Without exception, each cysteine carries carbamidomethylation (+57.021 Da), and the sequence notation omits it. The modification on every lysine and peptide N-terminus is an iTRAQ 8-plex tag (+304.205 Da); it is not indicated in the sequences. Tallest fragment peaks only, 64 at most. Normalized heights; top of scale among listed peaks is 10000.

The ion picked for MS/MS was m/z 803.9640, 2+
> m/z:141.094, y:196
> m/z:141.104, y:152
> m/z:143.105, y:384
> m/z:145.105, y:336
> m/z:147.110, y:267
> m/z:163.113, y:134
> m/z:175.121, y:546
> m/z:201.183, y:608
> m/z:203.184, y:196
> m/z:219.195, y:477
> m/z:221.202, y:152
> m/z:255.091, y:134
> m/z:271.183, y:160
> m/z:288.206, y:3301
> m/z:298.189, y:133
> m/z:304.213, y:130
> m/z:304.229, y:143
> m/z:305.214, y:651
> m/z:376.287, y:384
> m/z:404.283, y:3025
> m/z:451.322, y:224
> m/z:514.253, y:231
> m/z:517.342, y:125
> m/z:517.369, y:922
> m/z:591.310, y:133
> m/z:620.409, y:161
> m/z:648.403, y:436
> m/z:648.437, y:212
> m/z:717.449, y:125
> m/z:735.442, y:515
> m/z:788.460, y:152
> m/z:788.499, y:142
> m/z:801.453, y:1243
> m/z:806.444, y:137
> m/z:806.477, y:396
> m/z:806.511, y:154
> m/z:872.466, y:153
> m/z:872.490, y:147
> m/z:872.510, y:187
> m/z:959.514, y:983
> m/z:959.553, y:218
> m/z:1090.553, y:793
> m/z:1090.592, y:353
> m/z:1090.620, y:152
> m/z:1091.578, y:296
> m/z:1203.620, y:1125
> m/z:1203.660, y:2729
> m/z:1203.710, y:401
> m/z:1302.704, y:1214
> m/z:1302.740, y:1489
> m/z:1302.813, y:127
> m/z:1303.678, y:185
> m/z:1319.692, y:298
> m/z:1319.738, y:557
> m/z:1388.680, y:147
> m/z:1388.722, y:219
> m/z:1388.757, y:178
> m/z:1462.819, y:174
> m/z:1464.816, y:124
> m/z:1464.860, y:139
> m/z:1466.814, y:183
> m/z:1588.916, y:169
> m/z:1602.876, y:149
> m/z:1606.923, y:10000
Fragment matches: y1 +R at 175.12 | y2 +L at 288.21 | y5 +STD at 591.31 | y7 +PL at 801.45 | y8 +A at 872.49 | y9 +S at 959.51 | y10 +M at 1090.55 | y11 +L at 1203.66 | b1 +V at 404.28 | b2 +L at 517.37 | b3 +M at 648.40 | b4 +S at 735.44 | b5 +A at 806.48 | b10 at 1319.74 | y2-NH3 at 271.18 | b5-H2O at 788.46 | a1 at 376.29 | a3 at 620.41 | precursor at 1606.92 | int. PLSTD at 514.25 | whole tag at 305.21
Top hit: VLMSAPLSTDLR
Confidence in the match: near certain, 99%
Lower-ranked matches: nothing close
PTMs: only the fixed ones
Calculated monoisotopic mass: 1605.9067 Da
Error: +4.2 ppm
Intensity explained: 69%
Bonds covered: 8 of 11
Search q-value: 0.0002
Protein match: KOW domain-containing protein (Ahy_B10g100989, A0A444WY74)
Protein's organism: Arachis hypogaea
Precursor neutral mass: 1605.913 Da
Stretches of unproven order: P6-L7, S8-D10

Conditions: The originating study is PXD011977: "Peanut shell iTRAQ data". The sample analysed here came from Arachis hypogaea. Sample conditions: run type: fraction series; material: shell; extract: high-pH reversed-phase peptide fraction; itraq channels: mixed treatment conditions. Proteolysis: trypsin. Which instrument? TripleTOF 5600.